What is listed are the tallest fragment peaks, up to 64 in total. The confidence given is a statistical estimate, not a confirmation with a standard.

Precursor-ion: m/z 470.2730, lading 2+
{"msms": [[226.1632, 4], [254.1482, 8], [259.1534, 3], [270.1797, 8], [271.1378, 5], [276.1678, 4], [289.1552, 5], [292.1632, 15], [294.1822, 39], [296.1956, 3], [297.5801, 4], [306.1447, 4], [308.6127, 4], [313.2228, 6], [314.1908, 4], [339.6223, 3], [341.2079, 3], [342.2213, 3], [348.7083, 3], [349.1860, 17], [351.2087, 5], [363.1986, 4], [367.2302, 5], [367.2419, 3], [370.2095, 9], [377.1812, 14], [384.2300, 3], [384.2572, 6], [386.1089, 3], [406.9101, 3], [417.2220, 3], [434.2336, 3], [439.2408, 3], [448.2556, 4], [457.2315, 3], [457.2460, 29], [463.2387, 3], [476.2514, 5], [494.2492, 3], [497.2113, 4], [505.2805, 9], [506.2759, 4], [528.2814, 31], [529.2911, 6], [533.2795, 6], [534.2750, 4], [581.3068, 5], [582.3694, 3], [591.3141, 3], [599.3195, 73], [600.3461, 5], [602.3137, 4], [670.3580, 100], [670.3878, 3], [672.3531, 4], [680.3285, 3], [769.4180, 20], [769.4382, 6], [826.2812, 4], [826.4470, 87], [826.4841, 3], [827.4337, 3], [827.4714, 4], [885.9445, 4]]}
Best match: LGVAAAYKF
Match probability: 0.90
Error: +9.5 ppm
Share of listed intensity explained: 64%
Backbone bonds with an ion: 7 of 8
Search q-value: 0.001
Protein: Cytochrome c oxidase subunit 6C (Cox6c, Q9CPQ1)
Residues: 32-40
Protein's organism: Mus musculus
Precursor neutral mass: 938.531 Da
Stretches of unproven order: K8-F9
Explained peaks: 294.1822 = y2 +KF, 457.2460 = y3 +Y, 528.2814 = y4 +A, 599.3195 = y5 +A, 670.3580 = y6 +A, 769.4180 = y7 +V, 826.4470 = y8 +G, 270.1797 = b3 +LGV, 292.1632 = YK internal, 306.1447 = AAY internal, 377.1812 = AAAY internal

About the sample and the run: The biological material was derived from Mus musculus. The sample: material: plasma; extract: endogenous peptide extract. The analysis was done without digesting the sample with a protease. The peptides were measured on timsTOF HT.